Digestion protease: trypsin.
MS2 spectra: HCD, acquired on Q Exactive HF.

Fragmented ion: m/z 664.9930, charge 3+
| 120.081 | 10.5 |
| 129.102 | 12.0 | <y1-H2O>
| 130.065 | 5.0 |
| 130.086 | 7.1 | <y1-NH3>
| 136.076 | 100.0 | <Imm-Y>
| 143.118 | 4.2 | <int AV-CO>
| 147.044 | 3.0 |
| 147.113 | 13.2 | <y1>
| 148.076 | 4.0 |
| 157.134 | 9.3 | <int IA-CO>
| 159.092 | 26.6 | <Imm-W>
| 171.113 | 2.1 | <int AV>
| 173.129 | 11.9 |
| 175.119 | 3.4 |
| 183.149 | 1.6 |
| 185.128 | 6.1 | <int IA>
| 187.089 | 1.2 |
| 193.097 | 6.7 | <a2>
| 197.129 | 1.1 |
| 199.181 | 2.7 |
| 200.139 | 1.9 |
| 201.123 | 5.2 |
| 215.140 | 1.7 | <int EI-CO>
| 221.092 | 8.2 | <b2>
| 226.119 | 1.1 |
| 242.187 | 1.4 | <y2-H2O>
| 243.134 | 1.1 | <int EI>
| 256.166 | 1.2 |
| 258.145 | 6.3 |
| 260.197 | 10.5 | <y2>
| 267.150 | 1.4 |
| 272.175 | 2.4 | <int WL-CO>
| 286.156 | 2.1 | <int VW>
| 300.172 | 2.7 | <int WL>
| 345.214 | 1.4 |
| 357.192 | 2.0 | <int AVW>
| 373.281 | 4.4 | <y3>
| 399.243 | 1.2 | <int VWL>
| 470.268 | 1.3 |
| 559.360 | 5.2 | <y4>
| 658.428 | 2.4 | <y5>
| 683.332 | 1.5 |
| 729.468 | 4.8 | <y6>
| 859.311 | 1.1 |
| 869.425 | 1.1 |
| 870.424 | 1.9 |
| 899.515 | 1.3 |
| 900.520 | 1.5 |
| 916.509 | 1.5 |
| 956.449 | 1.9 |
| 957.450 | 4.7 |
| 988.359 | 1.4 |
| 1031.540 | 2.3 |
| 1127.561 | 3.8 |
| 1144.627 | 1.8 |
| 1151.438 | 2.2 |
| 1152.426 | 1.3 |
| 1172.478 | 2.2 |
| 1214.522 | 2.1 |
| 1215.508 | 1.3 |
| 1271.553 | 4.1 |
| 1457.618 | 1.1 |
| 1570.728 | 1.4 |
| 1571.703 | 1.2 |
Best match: YGNDDDRADEIAVWLLK
Confidence: 0.99
Next best: n/a
Mods: none
Elemental formula: C88H133N23O30
Theoretical neutral mass: 1991.9589 Da
Error: -0.9 ppm
Share of listed intensity explained: 69%
Bonds covered: 7 of 16
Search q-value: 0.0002
Order not shown by the fragments: Y1-G2, N3-I11